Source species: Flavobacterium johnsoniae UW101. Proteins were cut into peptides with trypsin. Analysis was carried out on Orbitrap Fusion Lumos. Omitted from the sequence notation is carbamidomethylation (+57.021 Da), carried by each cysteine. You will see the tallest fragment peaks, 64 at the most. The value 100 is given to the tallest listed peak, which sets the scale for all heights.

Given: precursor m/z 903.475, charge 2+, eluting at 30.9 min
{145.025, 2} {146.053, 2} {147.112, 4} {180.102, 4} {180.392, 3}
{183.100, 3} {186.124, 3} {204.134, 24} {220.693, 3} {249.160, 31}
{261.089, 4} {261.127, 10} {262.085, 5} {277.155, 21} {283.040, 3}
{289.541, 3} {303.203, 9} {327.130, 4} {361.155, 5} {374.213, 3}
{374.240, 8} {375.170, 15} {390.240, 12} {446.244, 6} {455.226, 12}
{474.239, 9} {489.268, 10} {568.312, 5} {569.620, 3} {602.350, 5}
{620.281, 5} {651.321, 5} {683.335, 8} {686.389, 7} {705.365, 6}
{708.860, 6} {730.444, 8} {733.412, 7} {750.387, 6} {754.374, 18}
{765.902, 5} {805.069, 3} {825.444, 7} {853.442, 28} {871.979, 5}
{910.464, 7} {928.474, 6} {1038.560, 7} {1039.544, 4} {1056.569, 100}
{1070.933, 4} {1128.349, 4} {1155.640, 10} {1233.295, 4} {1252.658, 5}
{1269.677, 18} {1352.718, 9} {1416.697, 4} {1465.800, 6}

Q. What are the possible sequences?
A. YILM(ox)NVPNDKIDAVGK (secure)

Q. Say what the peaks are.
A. 147.11 -> y1, 186.12 -> y2-H2O, 204.13 -> y2, 249.16 -> a2, 261.13 -> int. LM(ox), 262.09 -> int. M(ox)N, 277.16 -> b2, 303.20 -> y3, 327.13 -> int. PND, 361.16 -> int. M(ox)NV, 374.21 -> int. ILM(ox), 374.24 -> y4, 375.17 -> int. LM(ox)N, 390.24 -> b3, 455.23 -> int. PNDK, 474.24 -> int. LM(ox)NV, 489.27 -> y5, 568.31 -> int. PNDKI, 602.35 -> y6, 651.32 -> b5, 683.34 -> int. PNDKID, 686.39 -> b6-CH4SO, 708.86 -> y13++, 730.44 -> y7, 750.39 -> b6, 1038.56 -> y10-H2O, 1039.54 -> y10-NH3, 1056.57 -> y10, 1155.64 -> y11, 1252.66 -> y12-NH3, 1269.68 -> y12, 1352.72 -> y13-CH4SO, 1465.80 -> y14-CH4SO

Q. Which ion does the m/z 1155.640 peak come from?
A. The peak at m/z 1155.640 comes from y11, that is, the last 11 residues (VPNDKIDAVGK), charge 1+.

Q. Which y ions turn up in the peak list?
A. y1, y2, y3, y4, y5, y6, y7, y10, y11, y12 and y13.

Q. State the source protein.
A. ATP phosphoribosyltransferase (hisG, A5FFW6), residues 215 to 230.